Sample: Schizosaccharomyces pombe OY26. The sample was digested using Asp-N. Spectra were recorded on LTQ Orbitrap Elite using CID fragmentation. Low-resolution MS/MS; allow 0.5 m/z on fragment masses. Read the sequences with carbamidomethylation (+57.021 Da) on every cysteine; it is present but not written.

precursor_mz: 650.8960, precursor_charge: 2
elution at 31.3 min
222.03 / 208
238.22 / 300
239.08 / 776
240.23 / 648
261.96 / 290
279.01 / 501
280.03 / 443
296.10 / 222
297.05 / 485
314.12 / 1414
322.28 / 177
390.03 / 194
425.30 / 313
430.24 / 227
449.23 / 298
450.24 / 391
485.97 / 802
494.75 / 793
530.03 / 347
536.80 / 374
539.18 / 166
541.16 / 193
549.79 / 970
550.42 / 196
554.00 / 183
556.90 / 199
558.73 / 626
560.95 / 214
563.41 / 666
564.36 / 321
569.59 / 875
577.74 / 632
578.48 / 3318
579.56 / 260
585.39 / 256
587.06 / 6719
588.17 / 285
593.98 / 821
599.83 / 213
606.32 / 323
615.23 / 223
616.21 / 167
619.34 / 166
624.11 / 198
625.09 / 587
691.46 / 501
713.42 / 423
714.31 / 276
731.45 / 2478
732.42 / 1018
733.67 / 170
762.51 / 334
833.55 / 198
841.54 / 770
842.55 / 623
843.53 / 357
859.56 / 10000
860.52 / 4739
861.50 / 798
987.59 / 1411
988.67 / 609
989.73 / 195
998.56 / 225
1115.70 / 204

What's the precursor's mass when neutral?
1299.777 Da, the result of (m/z minus 1.00728) times 2.

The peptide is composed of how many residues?
11 residues long.

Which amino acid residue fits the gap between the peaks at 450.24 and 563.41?
The spacing of 113.17 matches leucine or isoleucine (L/I), whose residue mass is 113.08.

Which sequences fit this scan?
NAQKPAKLFRK (confidence 0.99)

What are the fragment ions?
296.10 b3-H2O | 297.05 b3-NH3 | 314.12 b3 | 425.30 b4-NH3 | 430.24 y7++ | 450.24 y3 | 563.41 y4 | 564.36 y4 13C | 593.98 y10++ | 691.46 y5 | 762.51 y6 | 841.54 y7-H2O | 859.56 y7 | 860.52 y7 13C | 987.59 y8 | 988.67 y8 13C | 998.56 b9 | 1115.70 y9

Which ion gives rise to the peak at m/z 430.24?
m/z 430.24 is labelled y7++, which refers to the last 7 residues (PAKLFRK), charge 2+.

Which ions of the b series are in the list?
b3 and b9.